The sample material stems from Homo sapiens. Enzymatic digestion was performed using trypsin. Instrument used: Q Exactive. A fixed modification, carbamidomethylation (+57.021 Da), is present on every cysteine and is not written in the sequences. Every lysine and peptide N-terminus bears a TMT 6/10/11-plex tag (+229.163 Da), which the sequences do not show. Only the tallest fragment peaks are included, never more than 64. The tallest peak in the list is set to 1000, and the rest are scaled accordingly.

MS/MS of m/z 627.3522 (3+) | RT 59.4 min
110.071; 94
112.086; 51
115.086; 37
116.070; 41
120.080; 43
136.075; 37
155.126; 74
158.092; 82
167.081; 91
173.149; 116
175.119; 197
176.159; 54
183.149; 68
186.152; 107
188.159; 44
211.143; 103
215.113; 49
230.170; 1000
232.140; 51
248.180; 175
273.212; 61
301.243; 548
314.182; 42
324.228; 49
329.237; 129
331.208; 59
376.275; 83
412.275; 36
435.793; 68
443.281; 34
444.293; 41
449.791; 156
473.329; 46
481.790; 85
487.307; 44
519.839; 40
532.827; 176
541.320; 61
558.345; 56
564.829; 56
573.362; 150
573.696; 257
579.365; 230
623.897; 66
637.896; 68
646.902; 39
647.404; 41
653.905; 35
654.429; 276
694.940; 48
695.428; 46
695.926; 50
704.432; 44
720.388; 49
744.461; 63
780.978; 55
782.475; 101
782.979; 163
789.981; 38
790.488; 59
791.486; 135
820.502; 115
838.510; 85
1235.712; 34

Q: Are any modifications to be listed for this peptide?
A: Yes. Mods: oxidation on M2 and phosphorylation on S6.

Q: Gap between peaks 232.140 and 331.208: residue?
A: Measured gap 99.068 versus residue mass 99.068: a match to valine (V).

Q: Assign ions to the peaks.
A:
175.12 → y1
232.14 → y2
331.21 → y3
444.29 → y4
654.43 → y6
329.24 → b1
481.79 → b4^2+
158.09 → y1-NH3
215.11 → y2-NH3
314.18 → y3-NH3
820.50 → y8-H3PO4
653.91 → y10-H3PO4^2+
412.28 → b2-CH4SO
541.32 → b3-CH4SO
564.83 → b6-H3PO4^2+
301.24 → a1
324.23 → int. PLL
112.09 → R-NH3 immonium
230.17 → cleaved tag

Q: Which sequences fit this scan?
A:
1) VM[Oxidation]EKPS[Phospho]PLLVGR - firm

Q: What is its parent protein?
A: Ras GTPase-activating protein-binding protein 1 (G3BP1, Q13283), residues 2 to 13 (not unique: other genes encoding it, 1).